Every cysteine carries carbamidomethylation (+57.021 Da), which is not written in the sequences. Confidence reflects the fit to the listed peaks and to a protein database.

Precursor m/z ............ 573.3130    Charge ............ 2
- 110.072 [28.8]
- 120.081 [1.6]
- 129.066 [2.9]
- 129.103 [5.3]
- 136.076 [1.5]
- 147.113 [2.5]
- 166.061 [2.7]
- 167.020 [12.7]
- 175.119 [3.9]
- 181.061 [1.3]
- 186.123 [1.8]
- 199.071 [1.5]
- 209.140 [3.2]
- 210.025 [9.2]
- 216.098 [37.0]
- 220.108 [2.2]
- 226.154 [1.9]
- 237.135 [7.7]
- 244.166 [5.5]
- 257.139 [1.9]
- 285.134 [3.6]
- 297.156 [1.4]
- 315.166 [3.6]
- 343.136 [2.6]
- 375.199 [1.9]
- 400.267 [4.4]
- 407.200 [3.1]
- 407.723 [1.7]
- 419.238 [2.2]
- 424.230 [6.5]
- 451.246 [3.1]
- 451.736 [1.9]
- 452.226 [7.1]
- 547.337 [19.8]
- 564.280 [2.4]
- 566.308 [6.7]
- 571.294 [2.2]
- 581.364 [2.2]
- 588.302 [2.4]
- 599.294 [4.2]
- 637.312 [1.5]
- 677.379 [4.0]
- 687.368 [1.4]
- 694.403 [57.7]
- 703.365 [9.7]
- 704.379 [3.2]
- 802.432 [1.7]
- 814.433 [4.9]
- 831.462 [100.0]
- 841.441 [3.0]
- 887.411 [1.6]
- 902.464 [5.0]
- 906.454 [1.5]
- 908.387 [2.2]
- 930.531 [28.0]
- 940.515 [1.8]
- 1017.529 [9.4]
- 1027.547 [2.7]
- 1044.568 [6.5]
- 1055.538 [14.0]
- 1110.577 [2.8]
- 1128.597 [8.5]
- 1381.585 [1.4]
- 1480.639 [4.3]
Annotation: 147.113 [y1 +K] | 244.166 [y2 +P] | 400.267 [y3 +R] | 547.337 [y4 +F] | 694.403 [y5 +F] | 831.462 [y6 +H] | 930.531 [y7 +V] | 1044.568 [y8 +N] | 216.098 [b2 +TN] | 315.166 [b3 +V] | 452.226 [b4 +H] | 599.294 [b5 +F] | 902.464 [b7 +FR] | 451.736 [b7^2] | 129.103 [y1-H2O] | 226.154 [y2-H2O] | 677.379 [y5-NH3] | 814.433 [y6-NH3] | 407.723 [y6-NH3^2] | 1027.547 [y8-NH3] | 199.071 [b2-NH3] | 297.156 [b3-H2O] | 424.230 [a4] | 209.140 [internal VH-CO] | 237.135 [internal VH] | 257.139 [internal HF-CO] | 285.134 [internal HF] | 451.246 [internal FFR] | 588.302 [internal HFFR] | 110.072 [imm. H] | 120.081 [imm. F]
Best match: TNVHFFRPK
Conf.: secure, 99%
Chemical formula: C54H80N16O12
Monoisotopic mass: 1144.6142 Da
Precursor error: -2.4 ppm
Explained intensity: 74%
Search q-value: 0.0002
Protein: Ribosomal protein L23, putative (ACA1_164710, L8GRL5)

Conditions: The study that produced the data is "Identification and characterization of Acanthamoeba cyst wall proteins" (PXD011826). Taxonomy: Acanthamoeba castellanii str. Neff. Experimental condition: strain: Neff; material: purified mature cyst walls. Digestion: trypsin.